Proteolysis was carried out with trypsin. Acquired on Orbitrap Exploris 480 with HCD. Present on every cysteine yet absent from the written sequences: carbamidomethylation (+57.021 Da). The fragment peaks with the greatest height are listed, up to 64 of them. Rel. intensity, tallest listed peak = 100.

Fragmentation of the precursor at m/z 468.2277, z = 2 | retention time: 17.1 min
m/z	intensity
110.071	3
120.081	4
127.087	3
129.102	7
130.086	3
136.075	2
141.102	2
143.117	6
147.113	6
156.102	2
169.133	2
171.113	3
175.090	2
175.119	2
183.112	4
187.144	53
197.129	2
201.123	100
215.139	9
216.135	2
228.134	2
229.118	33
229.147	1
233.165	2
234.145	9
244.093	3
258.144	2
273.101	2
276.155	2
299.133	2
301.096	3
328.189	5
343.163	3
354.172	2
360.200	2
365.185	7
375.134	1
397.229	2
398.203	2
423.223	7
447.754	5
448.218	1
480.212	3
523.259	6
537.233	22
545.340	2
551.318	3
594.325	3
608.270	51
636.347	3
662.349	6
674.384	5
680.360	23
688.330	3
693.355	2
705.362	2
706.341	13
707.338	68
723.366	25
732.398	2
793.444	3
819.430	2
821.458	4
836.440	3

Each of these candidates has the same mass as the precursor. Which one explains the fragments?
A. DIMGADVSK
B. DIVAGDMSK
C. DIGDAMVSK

B.

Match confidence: almost certain
Ions assigned: 129.102 y1-H2O+ | 130.086 y1-NH3+ | 143.117 int VA-CO | 147.113 y1+ | 171.113 int VA | 201.123 a2+ | 216.135 y2-H2O+ | 228.134 int VAG | 229.118 b2+ | 234.145 y2+ | 244.093 int AGD | 328.189 b3+ | 343.163 int VAGD | 354.172 y7++ | 365.185 y3+ | 375.134 int AGDM | 480.212 y4+ | 537.233 y5+ | 608.270 y6+ | 707.338 y7+